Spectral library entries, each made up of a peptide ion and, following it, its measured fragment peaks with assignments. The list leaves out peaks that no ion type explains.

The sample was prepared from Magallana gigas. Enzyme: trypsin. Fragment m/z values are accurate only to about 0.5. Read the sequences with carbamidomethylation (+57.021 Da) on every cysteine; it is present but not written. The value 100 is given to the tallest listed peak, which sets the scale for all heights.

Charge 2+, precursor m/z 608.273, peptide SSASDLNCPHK
m/z=381.3, I=13 y3
m/z=430.3, I=7 b5-H2O
m/z=486.0, I=23 y8^2
m/z=521.4, I=38 y9^2
m/z=541.3, I=15 y4
m/z=543.4, I=10 b6-H2O
m/z=599.5, I=100 prec-H2O^2
m/z=655.3, I=21 y5
m/z=656.3, I=7 y5 13C
m/z=768.4, I=17 y6
m/z=883.5, I=15 y7
m/z=970.5, I=13 y8
m/z=971.5, I=9 y8 13C
m/z=1069.5, I=8 b10
Confidence in the match: 99%

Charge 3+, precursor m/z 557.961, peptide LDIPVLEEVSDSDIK
m/z=455.4, I=14 b8^2
m/z=505.0, I=100 b9^2
m/z=511.3, I=22 y9^2
m/z=538.3, I=13 b5
m/z=539.4, I=14 b10-H2O^2
m/z=548.4, I=34 b10^2
m/z=577.3, I=28 y5
m/z=651.4, I=21 b6
m/z=664.4, I=85 y6
m/z=722.5, I=11 y13^2
m/z=763.5, I=40 y7 or b14^2
m/z=909.5, I=33 b8
Confidence in the match: 99%

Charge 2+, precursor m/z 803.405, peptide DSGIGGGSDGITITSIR
m/z=476.3, I=32 y4
m/z=673.8, I=15 y14^2
m/z=690.5, I=29 y6
m/z=794.2, I=100 prec-H2O^2
m/z=860.6, I=15 y8
m/z=975.6, I=29 y9
m/z=1062.6, I=14 y10
m/z=1130.6, I=15 b13
m/z=1176.7, I=16 y12
m/z=1233.7, I=41 y13
m/z=1234.7, I=15 y13 13C
Confidence in the match: 99%

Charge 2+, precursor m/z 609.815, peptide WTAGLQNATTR
m/z=260.2, I=5 a2
m/z=270.2, I=5 b2-H2O
m/z=271.1, I=6 b2-NH3
m/z=276.2, I=5 y2
m/z=288.2, I=13 b2
m/z=341.2, I=12 b3-H2O
m/z=377.3, I=13 y3
m/z=448.2, I=12 y4
m/z=466.3, I=22 y9^2
m/z=511.2, I=10 b5-H2O
m/z=529.3, I=13 b5
m/z=562.2, I=30 y5
m/z=563.2, I=6 y5 13C
m/z=601.0, I=100 prec-H2O^2
m/z=640.3, I=6 b6-NH3
m/z=657.3, I=6 b6
m/z=690.3, I=48 y6
m/z=691.3, I=12 y6 13C
m/z=803.4, I=9 y7
m/z=825.4, I=7 b8-NH3
m/z=860.4, I=32 y8
m/z=861.4, I=15 y8 13C
m/z=931.4, I=68 y9
m/z=932.4, I=31 y9 13C
m/z=1032.4, I=6 y10
Confidence in the match: 99%